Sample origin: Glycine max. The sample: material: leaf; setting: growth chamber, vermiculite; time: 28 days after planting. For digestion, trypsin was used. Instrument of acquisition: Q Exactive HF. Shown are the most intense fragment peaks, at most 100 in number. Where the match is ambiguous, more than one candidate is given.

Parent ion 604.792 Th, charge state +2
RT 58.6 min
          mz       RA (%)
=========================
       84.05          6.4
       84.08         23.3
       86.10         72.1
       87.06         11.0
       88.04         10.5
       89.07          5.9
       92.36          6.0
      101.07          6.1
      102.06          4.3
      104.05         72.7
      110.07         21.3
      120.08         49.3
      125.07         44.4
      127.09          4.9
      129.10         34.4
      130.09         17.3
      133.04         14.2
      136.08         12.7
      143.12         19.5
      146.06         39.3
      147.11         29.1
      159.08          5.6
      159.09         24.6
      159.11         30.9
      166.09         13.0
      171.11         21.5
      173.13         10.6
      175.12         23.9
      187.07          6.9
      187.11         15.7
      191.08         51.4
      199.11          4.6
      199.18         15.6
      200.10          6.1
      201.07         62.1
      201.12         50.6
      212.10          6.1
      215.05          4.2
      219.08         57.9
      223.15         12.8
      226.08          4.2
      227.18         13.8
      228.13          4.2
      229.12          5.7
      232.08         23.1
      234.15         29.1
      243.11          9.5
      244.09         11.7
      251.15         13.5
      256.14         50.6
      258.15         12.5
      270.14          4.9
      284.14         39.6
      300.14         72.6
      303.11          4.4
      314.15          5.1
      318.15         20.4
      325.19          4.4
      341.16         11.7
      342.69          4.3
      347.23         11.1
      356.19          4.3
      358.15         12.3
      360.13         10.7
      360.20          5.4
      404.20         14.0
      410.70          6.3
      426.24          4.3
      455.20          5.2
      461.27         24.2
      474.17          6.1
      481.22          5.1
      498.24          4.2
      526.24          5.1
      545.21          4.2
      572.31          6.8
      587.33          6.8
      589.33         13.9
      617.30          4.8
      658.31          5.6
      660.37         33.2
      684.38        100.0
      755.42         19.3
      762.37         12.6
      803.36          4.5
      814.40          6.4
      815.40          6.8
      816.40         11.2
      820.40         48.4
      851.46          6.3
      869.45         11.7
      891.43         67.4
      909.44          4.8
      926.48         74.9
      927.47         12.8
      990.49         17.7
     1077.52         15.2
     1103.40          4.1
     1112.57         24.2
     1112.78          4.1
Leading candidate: MSVAC[Carbamidomethyl]AQNLSK, near certain
Formula: C48H85N15O17S2; Calculated monoisotopic mass: 1207.5689 Da; Share of listed intensity explained: 45%; Observed mass: 1207.569 Da
Ions assigned:
- imm. M, 104.05
- b3-H2O, 300.14
- imm. L/I, 86.10
- y8, 891.43
- b2-H2O, 201.07
- b2, 219.08
- a2, 191.08
- y7, 820.40
- y1-H2O, 129.10
- y6, 660.37
- y2, 234.15
- y1, 147.11
- y4, 461.27
- imm. K-NH3, 84.08
- b3, 318.15
- y9, 990.49
- y1-NH3, 130.09
- y10, 1077.52
- imm. C(cam), 133.04
- y5, 589.33
- int(SVA), 258.15
- y3, 347.23
- imm. N, 87.06
- int(C[Carbamidomethyl]AQ), 360.13
- y5-NH3, 572.31
- imm. Q-NH3, 84.05
- y7²⁺, 410.70
- int(C[Carbamidomethyl]AQN), 474.17
- imm. Q, 101.07
- int(AQN), 314.15
- y7-NH3, 803.36
- int(AC[Carbamidomethyl]A), 303.11
- int(QNL), 356.19